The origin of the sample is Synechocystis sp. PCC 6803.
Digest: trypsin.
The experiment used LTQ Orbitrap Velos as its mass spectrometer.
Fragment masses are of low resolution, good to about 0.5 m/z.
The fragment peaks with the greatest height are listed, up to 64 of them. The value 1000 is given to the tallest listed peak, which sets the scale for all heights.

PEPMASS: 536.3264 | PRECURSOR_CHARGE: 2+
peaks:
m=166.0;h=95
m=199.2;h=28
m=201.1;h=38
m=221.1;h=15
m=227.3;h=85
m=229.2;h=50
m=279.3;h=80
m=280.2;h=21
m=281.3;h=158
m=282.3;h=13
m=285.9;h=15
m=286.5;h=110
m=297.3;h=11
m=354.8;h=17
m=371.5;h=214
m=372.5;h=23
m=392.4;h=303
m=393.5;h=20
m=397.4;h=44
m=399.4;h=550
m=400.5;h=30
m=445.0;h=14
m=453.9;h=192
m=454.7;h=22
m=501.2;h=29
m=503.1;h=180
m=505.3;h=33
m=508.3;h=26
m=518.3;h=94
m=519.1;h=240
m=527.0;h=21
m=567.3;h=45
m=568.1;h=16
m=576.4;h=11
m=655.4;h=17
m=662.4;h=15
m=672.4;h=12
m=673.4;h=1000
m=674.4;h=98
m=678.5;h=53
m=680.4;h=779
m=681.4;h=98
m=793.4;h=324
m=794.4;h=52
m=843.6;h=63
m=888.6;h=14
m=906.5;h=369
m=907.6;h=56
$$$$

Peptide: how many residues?
Residues: 10.

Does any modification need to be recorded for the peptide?
No modification to report.

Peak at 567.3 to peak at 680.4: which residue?
A difference of 113.1 is observed; it matches leucine or isoleucine (L/I), residue mass 113.1.

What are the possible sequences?
DLGIPAIILF (99%)

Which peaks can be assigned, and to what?
y(1) at 166.0, a(2) at 201.1, b(2) at 229.2, y(2) at 279.3, y(3) at 392.4, y(3) M+1 at 393.5, b(4) at 399.4, b(4) M+1 at 400.5, y(4) at 505.3, b(6) at 567.3, b(6) M+1 at 568.1, y(6) at 673.4, y(6) M+1 at 674.4, b(7) at 680.4, b(7) M+1 at 681.4, b(8) at 793.4, b(8) M+1 at 794.4, y(8) at 843.6, b(9) at 906.5, b(9) M+1 at 907.6

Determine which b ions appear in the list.
b2, b4, b6, b7, b8 and b9.

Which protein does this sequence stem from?
Delta-aminolevulinic acid dehydratase (hemB, P77969), residues 69 to 78.